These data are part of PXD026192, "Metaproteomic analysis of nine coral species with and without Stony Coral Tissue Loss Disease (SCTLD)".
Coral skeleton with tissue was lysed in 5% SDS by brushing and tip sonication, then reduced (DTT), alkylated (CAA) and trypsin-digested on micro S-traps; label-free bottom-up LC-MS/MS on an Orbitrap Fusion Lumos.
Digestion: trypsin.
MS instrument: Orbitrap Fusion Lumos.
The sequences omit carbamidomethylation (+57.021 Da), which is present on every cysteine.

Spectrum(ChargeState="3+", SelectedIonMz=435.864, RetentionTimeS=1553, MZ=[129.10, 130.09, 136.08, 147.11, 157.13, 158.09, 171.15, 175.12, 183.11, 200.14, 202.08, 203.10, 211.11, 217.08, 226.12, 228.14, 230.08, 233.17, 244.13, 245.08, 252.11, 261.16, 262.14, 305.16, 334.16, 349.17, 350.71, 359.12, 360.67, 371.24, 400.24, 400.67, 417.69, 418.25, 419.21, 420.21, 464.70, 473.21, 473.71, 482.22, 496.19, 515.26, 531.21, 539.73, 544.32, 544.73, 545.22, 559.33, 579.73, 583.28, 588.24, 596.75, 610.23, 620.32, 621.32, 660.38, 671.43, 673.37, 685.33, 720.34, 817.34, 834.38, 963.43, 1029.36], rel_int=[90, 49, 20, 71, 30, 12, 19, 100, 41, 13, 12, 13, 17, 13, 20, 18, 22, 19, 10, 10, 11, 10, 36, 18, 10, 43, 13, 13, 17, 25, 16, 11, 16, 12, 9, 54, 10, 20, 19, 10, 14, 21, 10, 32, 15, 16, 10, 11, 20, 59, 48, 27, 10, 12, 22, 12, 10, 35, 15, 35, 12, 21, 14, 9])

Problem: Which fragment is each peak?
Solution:
129.10,y1-H2O
130.09,y1-NH3
136.08,imm. Y
147.11,y1
200.14,a2
202.08,int ND-CO
211.11,b2-NH3
217.08,int DE-CO
228.14,b2
230.08,int ND
244.13,y2-H2O
245.08,int DE
252.11,int NH
262.14,y2
349.17,y3
359.12,int NDE
360.67,y6²⁺
417.69,y7²⁺
420.21,y4
473.21,y8-H2O²⁺
473.71,y8-NH3²⁺
482.22,y8²⁺
496.19,int DENH
531.21,y9-NH3²⁺
539.73,y9²⁺
583.28,y5
588.24,y10-NH3²⁺
596.75,y10²⁺
720.34,y6
834.38,y7
963.43,y8

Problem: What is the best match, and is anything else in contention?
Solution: LNDENHYASDK (0.99)

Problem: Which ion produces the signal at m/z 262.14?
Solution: Ion: y2. m/z: 262.14. Corresponds to the last 2 residues (DK), charge 1+.

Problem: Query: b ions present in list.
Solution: b2.

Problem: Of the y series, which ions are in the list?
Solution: y1, y2, y3, y4, y5, y6, y7, y8, y9 and y10.

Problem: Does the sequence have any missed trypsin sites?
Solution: No, none.